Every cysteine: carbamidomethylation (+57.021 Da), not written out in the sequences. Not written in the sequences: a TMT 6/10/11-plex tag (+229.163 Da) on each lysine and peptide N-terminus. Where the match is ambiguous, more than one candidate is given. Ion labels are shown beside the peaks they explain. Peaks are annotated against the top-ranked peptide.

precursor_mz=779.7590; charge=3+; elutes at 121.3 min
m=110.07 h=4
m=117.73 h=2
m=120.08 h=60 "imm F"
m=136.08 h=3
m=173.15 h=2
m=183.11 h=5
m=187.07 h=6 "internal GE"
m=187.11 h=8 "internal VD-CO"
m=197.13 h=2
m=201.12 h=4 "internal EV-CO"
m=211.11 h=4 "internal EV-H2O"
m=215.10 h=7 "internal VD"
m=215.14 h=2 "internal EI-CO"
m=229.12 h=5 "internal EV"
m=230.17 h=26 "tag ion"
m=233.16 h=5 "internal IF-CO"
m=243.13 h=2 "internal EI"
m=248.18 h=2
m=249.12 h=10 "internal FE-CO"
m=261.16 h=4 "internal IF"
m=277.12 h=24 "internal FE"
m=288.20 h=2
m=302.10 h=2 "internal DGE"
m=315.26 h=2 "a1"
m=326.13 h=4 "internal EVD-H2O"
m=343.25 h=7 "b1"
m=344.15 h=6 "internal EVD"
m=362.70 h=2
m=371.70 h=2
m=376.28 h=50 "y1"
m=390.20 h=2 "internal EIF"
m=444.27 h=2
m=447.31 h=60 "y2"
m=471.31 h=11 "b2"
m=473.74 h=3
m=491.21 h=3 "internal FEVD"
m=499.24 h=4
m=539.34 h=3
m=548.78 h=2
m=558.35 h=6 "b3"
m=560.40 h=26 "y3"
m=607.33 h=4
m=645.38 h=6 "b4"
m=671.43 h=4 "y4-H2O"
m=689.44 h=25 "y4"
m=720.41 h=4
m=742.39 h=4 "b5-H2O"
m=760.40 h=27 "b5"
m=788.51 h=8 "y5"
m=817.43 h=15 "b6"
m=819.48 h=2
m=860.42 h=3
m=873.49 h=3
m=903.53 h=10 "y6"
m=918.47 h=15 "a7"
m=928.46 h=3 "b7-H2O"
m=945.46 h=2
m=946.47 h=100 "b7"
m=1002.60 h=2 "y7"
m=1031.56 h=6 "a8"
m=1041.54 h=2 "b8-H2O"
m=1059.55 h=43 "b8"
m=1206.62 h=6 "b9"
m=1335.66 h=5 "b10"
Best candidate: LQSSDGEIFEVDVEIAK
Reliability: 99%
Mods: only the fixed ones
Monoisotopic mass: 2336.2517 Da
Precursor mass error: +1.5 ppm
Bonds covered: 16 of 16
Species: Homo sapiens
Neutral mass: 2336.255 Da
Order taken from the database: none

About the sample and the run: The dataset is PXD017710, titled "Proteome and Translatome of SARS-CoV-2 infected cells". The sample was prepared from Homo sapiens. The sample: run type: fraction series; material: cells; fraction: 3. Peptides were generated by digestion with trypsin. Instrument: Q Exactive HF, HCD.